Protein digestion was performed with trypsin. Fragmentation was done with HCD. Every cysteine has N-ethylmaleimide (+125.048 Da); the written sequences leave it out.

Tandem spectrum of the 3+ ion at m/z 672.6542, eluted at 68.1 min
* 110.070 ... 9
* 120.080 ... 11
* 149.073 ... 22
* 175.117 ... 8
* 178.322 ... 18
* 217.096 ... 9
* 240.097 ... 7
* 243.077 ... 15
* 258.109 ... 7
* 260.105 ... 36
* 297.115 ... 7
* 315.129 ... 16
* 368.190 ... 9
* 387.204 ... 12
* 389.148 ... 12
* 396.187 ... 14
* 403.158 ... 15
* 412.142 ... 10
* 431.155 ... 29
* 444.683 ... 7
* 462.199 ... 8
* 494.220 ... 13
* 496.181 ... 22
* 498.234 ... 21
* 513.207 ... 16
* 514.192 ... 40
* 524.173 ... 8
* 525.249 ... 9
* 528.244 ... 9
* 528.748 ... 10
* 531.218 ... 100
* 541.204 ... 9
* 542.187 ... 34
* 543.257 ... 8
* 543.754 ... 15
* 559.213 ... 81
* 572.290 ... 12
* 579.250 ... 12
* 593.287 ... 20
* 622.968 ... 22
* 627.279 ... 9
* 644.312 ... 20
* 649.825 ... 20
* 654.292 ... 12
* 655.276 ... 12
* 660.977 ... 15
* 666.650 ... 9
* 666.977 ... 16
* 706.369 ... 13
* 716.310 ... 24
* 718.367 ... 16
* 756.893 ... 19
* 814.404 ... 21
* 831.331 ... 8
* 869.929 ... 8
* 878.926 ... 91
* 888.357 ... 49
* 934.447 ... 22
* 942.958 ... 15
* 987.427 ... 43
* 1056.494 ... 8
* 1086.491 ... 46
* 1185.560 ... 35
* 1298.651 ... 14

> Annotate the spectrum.
175.117 y1; 579.250 y5; 716.310 y6; 831.331 y7; 888.357 y8; 444.683 y8^2; 987.427 y9; 494.220 y9^2; 1086.491 y10; 543.754 y10^2; 1185.560 y11; 593.287 y11^2; 1298.651 y12; 649.825 y12^2; 706.369 y13^2; 756.893 y14^2; 814.404 y15^2; 878.926 y16^2; 942.958 y17^2; 260.105 b2; 389.148 b3; 869.929 y16-18^2; 934.447 y17-17^2; 243.077 b2-17; 666.650 p-18^3; 666.977 p-17^3; 240.097 int. QE-18; 258.109 int. QE; 110.070 Imm-H

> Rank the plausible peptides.
MQEDTLLVVVGDHGMTDR, probability 0.99

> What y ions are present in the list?
y1, y5, y6, y7, y8, y9, y10, y11, y12, y13, y14, y15, y16 and y17.